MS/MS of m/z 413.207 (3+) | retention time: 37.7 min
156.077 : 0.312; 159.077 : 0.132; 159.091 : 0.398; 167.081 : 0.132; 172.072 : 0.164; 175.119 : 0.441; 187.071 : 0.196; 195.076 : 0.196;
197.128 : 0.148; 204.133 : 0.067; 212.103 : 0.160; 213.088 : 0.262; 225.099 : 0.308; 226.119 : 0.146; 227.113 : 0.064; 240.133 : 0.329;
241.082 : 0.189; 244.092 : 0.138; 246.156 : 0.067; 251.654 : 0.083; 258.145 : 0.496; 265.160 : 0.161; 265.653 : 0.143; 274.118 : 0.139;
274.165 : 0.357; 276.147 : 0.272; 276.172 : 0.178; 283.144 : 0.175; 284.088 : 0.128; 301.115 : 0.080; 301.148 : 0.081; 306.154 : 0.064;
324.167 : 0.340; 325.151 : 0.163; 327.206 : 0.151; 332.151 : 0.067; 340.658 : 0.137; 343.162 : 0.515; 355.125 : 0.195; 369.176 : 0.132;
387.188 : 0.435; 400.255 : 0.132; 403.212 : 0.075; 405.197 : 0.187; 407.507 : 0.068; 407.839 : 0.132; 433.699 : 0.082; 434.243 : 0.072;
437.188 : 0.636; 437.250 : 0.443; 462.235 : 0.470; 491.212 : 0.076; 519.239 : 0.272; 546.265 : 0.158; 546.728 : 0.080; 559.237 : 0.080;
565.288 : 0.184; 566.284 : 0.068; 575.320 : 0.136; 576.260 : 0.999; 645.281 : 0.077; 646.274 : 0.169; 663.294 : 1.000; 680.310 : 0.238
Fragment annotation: y6 (663.294); y5 (576.260); y2-H2O (258.145); b4 (462.235); y3-H2O (387.188); y4 (519.239); y3 (405.197); b2 (276.172); y6-NH3 (646.274); b5 (575.320); y5-NH3 (559.237); int. GNE (301.115); y6-H2O (645.281); a4 (434.243); y6++ (332.151)
Potential peptides:
1. FKGEISGNEEK (confidence 0.99)
Modified residues: none; Molecular formula: C53H84N14O20; Share of listed intensity explained: 33%; Backbone bonds with an ion: 6 of 10; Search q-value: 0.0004; Precursor neutral mass: 1236.599 Da; Residues the ladder does not order: F1-K2, G3-E4, E9-K11

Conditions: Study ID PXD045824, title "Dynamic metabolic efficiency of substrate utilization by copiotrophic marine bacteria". The study covers Alteromonas macleodii and Ruegeria pomeroyi DSS-3. Two copiotrophic marine bacteria, Ruegeria pomeroyi DSS-3 and Alteromonas macleodii MIT1002, were grown in batch culture on glucose, acetate, or both at equal carbon equivalents. Growth, uptake, respiration and gene and protein expression were followed through the growth cycle to understand determinants of bacterial growth and carbon use efficiency. Proteomes of biological triplicates were measured by label-free LC-MS/MS. The sample: strain: DSS-3; material: cells; medium: acetate. The digesting enzyme was trypsin. Measurements were performed with Orbitrap Fusion as the instrument.